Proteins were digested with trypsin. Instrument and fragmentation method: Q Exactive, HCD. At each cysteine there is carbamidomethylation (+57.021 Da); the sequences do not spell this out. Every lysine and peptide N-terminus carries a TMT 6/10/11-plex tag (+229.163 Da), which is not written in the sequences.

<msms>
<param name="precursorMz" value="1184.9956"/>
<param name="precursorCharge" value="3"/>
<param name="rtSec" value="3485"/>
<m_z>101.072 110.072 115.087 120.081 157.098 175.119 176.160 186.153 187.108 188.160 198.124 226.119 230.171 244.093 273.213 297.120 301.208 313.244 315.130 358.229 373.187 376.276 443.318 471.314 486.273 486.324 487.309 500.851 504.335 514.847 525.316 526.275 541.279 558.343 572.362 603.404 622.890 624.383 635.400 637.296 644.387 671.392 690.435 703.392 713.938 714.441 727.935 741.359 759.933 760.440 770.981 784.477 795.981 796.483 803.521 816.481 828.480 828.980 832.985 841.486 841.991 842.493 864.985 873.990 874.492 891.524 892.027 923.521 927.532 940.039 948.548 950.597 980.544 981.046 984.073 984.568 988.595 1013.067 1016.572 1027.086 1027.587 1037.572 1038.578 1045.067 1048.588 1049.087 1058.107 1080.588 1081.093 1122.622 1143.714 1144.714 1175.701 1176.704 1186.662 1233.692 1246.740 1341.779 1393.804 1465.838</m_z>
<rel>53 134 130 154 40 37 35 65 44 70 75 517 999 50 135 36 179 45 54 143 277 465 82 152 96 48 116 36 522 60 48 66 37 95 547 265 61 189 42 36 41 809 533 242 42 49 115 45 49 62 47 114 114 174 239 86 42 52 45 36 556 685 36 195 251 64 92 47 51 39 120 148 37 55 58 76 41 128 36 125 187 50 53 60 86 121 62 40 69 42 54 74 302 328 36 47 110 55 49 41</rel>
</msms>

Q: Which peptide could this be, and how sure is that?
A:
1. AGLSLKDM[Oxidation]DLIDVNEAFAPQFLSVQK - 99%

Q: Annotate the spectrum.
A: y1 (376.28) | y2 (504.34) | y3 (603.40) | y4 (690.44) | y5 (803.52) | y6 (950.60) | y8 (1175.70) | y9 (1246.74) | y10 (1393.80) | b1 (301.21) | b2 (358.23) | b3 (471.31) | b4 (558.34) | b6 2+ (514.85) | b7 (1143.71) | b7 2+ (572.36) | b9 2+ (703.39) | b10 2+ (759.93) | b11 2+ (816.48) | b12 2+ (873.99) | b13 2+ (923.52) | b14 2+ (980.54) | b15 2+ (1045.07) | b16 2+ (1080.59) | y2-H2O (486.32) | y2-NH3 (487.31) | b9-CH4SO (1341.78) | b12-H2O 2+ (864.99) | a1 (273.21) | a3 (443.32) | internal NEA-H2O (297.12) | internal NEA (315.13) | internal PQF (373.19) | internal PQFL (486.27) | immonium Q (101.07) | immonium F (120.08) | cleaved tag (230.17) | b10 2+ isotope (760.44) | b12 2+ isotope (874.49) | b14 2+ isotope (981.05) | b16 2+ isotope (1081.09) | b7 isotope (1144.71) | y8 isotope (1176.70)

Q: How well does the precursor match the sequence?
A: Error in ppm: +3.7 (calculated m/z 1184.9912).

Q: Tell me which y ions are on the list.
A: y1, y2, y3, y4, y5, y6, y8, y9 and y10.

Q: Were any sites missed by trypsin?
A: Yes, 1; the enzyme did not cut after K6.